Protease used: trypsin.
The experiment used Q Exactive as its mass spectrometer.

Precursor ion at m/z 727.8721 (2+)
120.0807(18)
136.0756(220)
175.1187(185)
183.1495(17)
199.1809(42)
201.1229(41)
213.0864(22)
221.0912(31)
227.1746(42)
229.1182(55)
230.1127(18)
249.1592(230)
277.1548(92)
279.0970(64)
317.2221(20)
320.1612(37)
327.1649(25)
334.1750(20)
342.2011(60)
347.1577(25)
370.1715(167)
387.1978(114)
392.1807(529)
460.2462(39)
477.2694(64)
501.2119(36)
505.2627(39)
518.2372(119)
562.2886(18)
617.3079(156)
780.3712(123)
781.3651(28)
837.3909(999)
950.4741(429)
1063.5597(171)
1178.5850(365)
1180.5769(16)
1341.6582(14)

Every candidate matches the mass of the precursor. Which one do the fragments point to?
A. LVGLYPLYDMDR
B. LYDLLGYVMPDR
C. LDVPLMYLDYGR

It's B: LYDLLGYVMPDR.

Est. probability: 99%
Interpreted peaks: y(1) 175.1187, y(3) 387.1978, y(4) 518.2372, y(5) 617.3079, y(6) 780.3712, y(7) 837.3909, y(8) 950.4741, y(9) 1063.5597, y(10) 1178.5850, y(11) 1341.6582, b(2) 277.1548, b(3) 392.1807, b(4) 505.2627, y(3)-NH3 370.1715, y(4)-NH3 501.2119, a(2) 249.1592, a(4) 477.2694, internal-LL-CO 199.1809, internal-DL-CO 201.1229, internal-PD 213.0864, internal-GY 221.0912, internal-LL 227.1746, internal-DL 229.1182, internal-YD 279.0970, internal-GYV 320.1612, internal-LGY 334.1750, internal-DLL 342.2011, imm(Y) 136.0756